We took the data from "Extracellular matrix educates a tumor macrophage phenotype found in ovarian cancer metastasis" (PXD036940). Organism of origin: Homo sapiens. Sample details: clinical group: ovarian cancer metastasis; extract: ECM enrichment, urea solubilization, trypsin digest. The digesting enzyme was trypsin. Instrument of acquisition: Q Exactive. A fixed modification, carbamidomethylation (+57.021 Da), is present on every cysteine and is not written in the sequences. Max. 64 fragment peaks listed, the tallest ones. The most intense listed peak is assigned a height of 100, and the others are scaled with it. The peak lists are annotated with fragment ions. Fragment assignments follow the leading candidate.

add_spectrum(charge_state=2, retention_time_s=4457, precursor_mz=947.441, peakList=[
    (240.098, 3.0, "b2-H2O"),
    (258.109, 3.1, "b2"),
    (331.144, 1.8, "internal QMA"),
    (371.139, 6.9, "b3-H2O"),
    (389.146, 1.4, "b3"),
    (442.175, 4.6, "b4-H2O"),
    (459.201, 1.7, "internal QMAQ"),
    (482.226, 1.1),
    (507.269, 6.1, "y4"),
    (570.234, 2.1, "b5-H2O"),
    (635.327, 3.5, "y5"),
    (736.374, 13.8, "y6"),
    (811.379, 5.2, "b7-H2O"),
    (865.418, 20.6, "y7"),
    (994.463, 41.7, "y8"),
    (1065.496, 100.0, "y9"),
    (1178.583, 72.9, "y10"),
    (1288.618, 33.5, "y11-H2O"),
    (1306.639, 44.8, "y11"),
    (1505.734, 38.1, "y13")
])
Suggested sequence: EQMAQQLAEETQGFQR [99%]
Share of listed intensity explained: 100%
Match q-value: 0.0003
Measured neutral mass: 1892.867 Da
Order taken from the database: E1-Q2, A4-Q5, G13-R16